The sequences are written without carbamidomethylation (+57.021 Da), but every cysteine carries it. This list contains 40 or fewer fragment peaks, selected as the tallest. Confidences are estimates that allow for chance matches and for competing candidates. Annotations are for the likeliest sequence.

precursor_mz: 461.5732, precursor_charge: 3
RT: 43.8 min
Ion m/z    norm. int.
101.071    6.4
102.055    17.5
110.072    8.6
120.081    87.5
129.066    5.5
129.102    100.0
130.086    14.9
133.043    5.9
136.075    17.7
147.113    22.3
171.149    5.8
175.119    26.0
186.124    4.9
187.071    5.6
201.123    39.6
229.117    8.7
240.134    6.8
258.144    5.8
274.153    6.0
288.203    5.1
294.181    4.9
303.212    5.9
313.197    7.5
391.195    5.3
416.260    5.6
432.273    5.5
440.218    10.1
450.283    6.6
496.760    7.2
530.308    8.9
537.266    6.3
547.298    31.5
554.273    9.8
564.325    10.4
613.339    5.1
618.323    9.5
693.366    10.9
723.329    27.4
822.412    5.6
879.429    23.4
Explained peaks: nothing assigned
Top candidate: not identified

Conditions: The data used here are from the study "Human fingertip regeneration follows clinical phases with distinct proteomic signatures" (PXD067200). This sample is of Homo sapiens origin. Experimental condition: material: wound fluid; clinical group: fingertip amputation wound; treatment: silicone finger cap. Protein digestion was performed with trypsin. Acquisition instrument: Q Exactive HF.